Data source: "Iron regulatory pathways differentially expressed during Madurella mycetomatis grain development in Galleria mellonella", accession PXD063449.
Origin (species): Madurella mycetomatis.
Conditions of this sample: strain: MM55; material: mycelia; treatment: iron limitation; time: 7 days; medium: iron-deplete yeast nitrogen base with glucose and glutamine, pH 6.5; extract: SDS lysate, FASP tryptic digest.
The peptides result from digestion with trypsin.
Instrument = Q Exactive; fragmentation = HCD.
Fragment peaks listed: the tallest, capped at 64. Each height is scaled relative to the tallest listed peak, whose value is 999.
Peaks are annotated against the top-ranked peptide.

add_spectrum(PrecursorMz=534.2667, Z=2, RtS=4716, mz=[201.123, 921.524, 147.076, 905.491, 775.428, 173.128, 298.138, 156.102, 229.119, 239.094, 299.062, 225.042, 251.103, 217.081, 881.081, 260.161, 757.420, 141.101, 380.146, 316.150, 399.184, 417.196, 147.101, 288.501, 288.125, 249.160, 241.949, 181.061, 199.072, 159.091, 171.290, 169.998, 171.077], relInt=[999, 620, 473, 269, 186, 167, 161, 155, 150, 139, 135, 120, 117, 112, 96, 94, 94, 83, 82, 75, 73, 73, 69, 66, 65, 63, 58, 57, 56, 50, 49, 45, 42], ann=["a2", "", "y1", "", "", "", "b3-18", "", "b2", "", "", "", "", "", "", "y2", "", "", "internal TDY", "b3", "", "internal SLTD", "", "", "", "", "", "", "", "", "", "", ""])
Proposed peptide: DISLTDYIQ - good, 95%
Chemical formula: C47H74N10O18
Theoretical neutral mass: 1066.5183 Da
Mass error: +0.6 ppm
Backbone bonds with an ion: 4 of 8
Taxon: Madurella mycetomatis
Precursor neutral mass: 1066.519 Da
Cleavage: one end was not made by the enzyme